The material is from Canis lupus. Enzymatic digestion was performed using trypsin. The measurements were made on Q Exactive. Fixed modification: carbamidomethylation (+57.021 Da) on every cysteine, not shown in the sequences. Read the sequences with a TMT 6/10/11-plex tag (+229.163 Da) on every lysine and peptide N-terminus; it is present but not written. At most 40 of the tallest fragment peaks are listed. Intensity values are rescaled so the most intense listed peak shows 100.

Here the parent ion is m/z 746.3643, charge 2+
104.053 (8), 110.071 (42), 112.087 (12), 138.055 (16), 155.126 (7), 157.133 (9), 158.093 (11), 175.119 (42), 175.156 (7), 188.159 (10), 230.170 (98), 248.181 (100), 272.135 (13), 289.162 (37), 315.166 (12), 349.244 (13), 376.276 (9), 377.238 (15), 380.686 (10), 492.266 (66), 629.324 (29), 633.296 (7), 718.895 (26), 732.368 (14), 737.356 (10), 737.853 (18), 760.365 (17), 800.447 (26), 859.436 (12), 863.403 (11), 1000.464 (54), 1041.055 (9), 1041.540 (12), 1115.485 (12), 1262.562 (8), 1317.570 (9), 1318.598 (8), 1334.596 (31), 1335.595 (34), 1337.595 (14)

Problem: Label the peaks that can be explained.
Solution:
m/z 175.119: y1 +R
m/z 289.162: y2 +N
m/z 633.296: y5 +TNE
m/z 732.368: y6 +V
m/z 863.403: y7 +M
m/z 1000.464: y8 +H
m/z 1115.485: y9 +D
m/z 377.238: b1 +F
m/z 492.266: b2 +D
m/z 629.324: b3 +H
m/z 760.365: b4 +M
m/z 859.436: b5 +V
m/z 158.093: y1-NH3
m/z 272.135: y2-NH3
m/z 349.244: a1
m/z 737.356: precursor-H2O++
m/z 737.853: precursor-NH3++
m/z 315.166: int VTN
m/z 104.053: M immonium
m/z 110.071: H immonium
m/z 112.087: R-NH3 immonium
m/z 230.170: tag ion

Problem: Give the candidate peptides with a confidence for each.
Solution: FDHMVTNENR (0.99)

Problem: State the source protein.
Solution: C1q domain-containing protein (A0A8C0PTK5), residues 139 to 148 (not unique: other genes encoding it, 1).

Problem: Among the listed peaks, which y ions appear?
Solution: y1, y2, y5, y6, y7, y8 and y9.

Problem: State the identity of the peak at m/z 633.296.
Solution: You are looking at y5 at m/z 633.296, which corresponds to the last 5 residues (TNENR), charge 1+.

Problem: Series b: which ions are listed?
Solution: b1, b2, b3, b4 and b5.